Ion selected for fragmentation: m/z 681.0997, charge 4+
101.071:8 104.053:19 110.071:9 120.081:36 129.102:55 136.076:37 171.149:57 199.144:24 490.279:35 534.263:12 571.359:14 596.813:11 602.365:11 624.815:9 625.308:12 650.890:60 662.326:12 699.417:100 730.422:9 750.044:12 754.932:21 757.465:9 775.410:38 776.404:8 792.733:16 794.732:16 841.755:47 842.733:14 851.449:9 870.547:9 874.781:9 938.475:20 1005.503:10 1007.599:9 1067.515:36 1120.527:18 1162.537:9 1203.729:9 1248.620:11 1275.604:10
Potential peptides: {"VVFQDLCRVDNAIKDGSMGENAVLK": 0.90}
Modifications: none; Chemical formula: C116H193N33O38S2; Precursor mass error: +2.6 ppm; Organism: Akkermansia muciniphila; Observed mass: 2720.370 Da; Residues whose order the peaks leave open: D5-I13, G16-M18, G19-K25
Peak assignments:
101.071 8 immonium Q
104.053 19 immonium M
110.071 9 unassigned
120.081 36 immonium F
129.102 55 y1-H2O
136.076 37 unassigned
171.149 57 a2
199.144 24 b2
490.279 35 unassigned
534.263 12 unassigned
571.359 14 unassigned
596.813 11 unassigned
602.365 11 unassigned
624.815 9 y12²⁺
625.308 12 unassigned
650.890 60 unassigned
662.326 12 unassigned
699.417 100 unassigned
730.422 9 y7
750.044 12 y21³⁺
754.932 21 unassigned
757.465 9 unassigned
775.410 38 unassigned
776.404 8 unassigned
792.733 16 y22³⁺
794.732 16 unassigned
841.755 47 y23³⁺
842.733 14 unassigned
851.449 9 unassigned
870.547 9 unassigned
874.781 9 y24³⁺
938.475 20 unassigned
1005.503 10 y10
1007.599 9 unassigned
1067.515 36 unassigned
1120.527 18 y11
1162.537 9 unassigned
1203.729 9 unassigned
1248.620 11 y12
1275.604 10 unassigned
Further peaks fit a co-eluting peptide: YRVDGALYEMQPPPVHLSVPVISR, 4+, precursor 681.62. Ions: y5 571.36, b6 662.33, b7 775.41, y8 870.55, b8 938.48, y9 1007.60, b9 1067.52, y11 1203.73

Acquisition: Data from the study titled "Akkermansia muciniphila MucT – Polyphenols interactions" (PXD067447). Species sampled: Akkermansia muciniphila ATCC BAA-835. Sample details: strain: MucT (ATCC BAA-835); material: cells; medium: basal medium; treatment: vehicle control; time: 12 h. Proteolysis was carried out with trypsin. Spectra were recorded on Orbitrap Exploris 480 using HCD fragmentation.